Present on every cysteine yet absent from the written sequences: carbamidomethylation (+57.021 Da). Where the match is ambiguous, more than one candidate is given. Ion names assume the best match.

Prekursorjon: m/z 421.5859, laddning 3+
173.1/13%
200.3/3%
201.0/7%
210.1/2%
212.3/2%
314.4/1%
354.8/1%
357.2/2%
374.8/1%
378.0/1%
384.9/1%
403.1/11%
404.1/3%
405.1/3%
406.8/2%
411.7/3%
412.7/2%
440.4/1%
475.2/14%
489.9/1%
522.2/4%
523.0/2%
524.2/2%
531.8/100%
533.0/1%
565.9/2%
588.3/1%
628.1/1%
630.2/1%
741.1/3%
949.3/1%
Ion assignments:
| m/z | ion |
|---|---|
| 522.2 | y4 |
| 475.2 | y8++ |
| 531.8 | y9++ |
| 201.0 | b2 |
| 628.1 | b6 |
| 741.1 | b7 |
| 411.7 | b8-H2O++ |
| 173.1 | a2 |
Best candidate: SLIGKEIVEFK
Match confidence: high, 99%
Alternative assignments: none
Mods: none | Molecular formula: C59H99N13O17 | Precursor error: +6.1 ppm | Intensity explained: 75% | Bond coverage: 4 of 10 | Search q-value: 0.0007 | Protein match: Alkyl hydroperoxide reductase C (C8U37_1081, A0A2T5IKS8) | Position in protein: 2-12

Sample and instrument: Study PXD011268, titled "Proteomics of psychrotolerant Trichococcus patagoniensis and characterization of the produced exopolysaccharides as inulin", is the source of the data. Derived from Trichococcus patagoniensis. The sample: strain: DSM 18806T; material: cells; treatment: growth at 0 °C; extract: French press lysate, in-gel tryptic digest; fraction: gel slice d. Cleavage enzyme: trypsin. Fragmentation was carried out by CID, with LTQ Orbitrap as the instrument. The fragment scans are low resolution (about ±0.5 m/z).